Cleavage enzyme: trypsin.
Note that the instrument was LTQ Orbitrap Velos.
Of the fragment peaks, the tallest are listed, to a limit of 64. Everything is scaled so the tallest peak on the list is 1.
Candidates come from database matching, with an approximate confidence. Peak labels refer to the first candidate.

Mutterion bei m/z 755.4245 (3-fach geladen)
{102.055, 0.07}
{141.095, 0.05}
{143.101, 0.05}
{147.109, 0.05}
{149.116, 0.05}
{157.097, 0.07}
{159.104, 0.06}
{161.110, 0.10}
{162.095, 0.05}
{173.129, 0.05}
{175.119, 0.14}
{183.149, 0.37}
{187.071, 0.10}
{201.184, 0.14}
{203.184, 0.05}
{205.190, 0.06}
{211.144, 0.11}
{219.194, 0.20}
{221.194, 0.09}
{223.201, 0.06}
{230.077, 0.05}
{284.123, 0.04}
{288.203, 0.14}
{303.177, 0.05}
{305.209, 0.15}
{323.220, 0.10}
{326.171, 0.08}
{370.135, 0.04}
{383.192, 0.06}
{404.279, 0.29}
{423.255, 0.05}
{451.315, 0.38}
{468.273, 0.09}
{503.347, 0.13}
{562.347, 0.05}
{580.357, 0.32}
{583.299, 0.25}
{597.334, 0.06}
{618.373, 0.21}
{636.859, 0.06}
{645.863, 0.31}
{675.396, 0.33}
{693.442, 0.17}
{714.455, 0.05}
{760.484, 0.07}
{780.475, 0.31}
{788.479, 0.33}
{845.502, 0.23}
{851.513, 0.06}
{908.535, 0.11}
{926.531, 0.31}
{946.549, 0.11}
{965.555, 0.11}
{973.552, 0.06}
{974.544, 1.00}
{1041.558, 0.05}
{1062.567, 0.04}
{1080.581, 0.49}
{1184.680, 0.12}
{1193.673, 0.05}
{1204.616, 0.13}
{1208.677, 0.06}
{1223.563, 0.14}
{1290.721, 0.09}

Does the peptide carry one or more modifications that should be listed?
Yes. Modification list: an iTRAQ 8-plex tag on the N-terminus, deamidation on Q7 and an iTRAQ 8-plex tag on K17.

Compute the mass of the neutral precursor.
Subtract 1.00728 from the m/z and multiply the result by 3: 2263.252 Da.

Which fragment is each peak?
451.32 is y1+; 580.36 is y2+; 693.44 is y3+; 780.48 is y4+; 851.51 is y5+; 908.54 is y6+; 965.56 is y7+; 1080.58 is y8+; 1193.67 is y9+; 597.33 is y9++; 1290.72 is y10+; 645.86 is y10++; 404.28 is b1+; 503.35 is b2+; 618.37 is b3+; 675.40 is b4+; 788.48 is b5+; 845.50 is b6+; 974.54 is b7+; 1184.68 is b9+; 562.35 is y2-H2O+; 1062.57 is y8-H2O+; 636.86 is y10-H2O++; 760.48 is a5+; 946.55 is a7+; 183.15 is int. PI-CO; 187.07 is int. GQ(+0.98); 211.14 is int. PI; 230.08 is int. DGG; 284.12 is int. GQ(+0.98)P; 326.17 is int. PID; 383.19 is int. PIDG; 102.06 is imm. E

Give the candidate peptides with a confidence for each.
(+304.21)-VVDGIGQ(+0.98)PIDGGASLEK(+304.21), 98%